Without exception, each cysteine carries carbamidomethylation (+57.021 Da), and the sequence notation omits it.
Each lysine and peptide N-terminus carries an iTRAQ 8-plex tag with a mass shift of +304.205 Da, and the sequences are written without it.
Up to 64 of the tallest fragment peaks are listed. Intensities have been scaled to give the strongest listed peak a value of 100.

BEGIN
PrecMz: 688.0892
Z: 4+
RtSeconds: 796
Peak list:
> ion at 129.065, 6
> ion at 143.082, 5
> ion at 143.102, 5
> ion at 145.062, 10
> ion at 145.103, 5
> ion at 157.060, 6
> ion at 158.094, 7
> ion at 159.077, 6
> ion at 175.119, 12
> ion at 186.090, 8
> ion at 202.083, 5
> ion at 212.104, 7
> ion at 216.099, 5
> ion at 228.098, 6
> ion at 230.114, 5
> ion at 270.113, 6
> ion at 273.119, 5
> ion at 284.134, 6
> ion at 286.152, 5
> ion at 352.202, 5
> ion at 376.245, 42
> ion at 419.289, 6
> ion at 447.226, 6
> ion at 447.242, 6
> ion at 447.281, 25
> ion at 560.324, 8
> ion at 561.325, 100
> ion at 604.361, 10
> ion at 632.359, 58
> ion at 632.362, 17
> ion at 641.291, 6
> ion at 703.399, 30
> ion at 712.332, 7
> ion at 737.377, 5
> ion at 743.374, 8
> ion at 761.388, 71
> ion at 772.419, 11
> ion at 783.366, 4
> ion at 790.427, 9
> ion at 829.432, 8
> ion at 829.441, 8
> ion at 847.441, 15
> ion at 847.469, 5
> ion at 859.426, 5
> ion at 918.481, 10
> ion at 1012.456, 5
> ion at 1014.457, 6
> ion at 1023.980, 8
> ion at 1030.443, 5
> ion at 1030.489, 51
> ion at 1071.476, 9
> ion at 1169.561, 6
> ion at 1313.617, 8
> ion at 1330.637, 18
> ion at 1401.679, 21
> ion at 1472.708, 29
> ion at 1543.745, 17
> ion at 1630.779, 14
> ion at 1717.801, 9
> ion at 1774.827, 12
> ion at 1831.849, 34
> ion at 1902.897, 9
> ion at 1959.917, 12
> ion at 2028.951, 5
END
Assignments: 129.07 is internal GA, 143.08 is internal AA, 158.09 is y1-NH3+, 159.08 is internal AS, 175.12 is y1+, 212.10 is internal AAS-H2O, 216.10 is internal ASG, 230.11 is internal AAS, 273.12 is internal SGAG, 286.15 is y3-NH3+, 376.25 is b1+, 419.29 is a2+, 447.23 is y5+, 447.28 is b2+, 560.32 is y6+, 561.33 is b3+, 632.36 is b4+, 703.40 is b5+, 743.37 is y9-H2O+, 761.39 is y9+, 772.42 is b6-H2O+, 790.43 is b6+, 829.44 is b7-H2O+, 847.47 is b7+, 859.43 is y20++, 918.48 is b8+, 1012.46 is y12-H2O+, 1023.98 is y25++, 1030.49 is y12+, 1169.56 is y13-NH3+, 1313.62 is y15-NH3+, 1330.64 is y15+, 1401.68 is y16+, 1472.71 is y17+, 1543.75 is y18+, 1630.78 is y19+, 1717.80 is y20+, 1774.83 is y21+, 1831.85 is y22+, 1902.90 is y23+, 1959.92 is y24+, 2028.95 is b22-NH3+
Peptide: AANAASGAGGSSAAAGSRPGDGGSLGSGAR
ID confidence: 0.99
Mass error: -6.0 ppm
Intensity explained: 77%
Protein: Protein CDV3 (Cdv3, Q4VAA2)
Observed mass: 2748.328 Da
Order taken from the database: G16-R18, P19-D21, G22-S24, G26-A29

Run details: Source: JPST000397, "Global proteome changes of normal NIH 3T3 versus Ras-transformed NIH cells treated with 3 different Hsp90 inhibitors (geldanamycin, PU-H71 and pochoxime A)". Source species: Mus musculus. The sample: material: cultured fibroblast cells; time: 24 h treatment; medium: DMEM with 10% fetal bovine serum; mixed in run: normal NIH-3T3 and Ras-transformed NIH-3T3 cells treated with vehicle (DMSO), geldanamycin, PU-H71 or pochoxime A. Protein cleavage by trypsin. Analysis was carried out on TripleTOF 5600.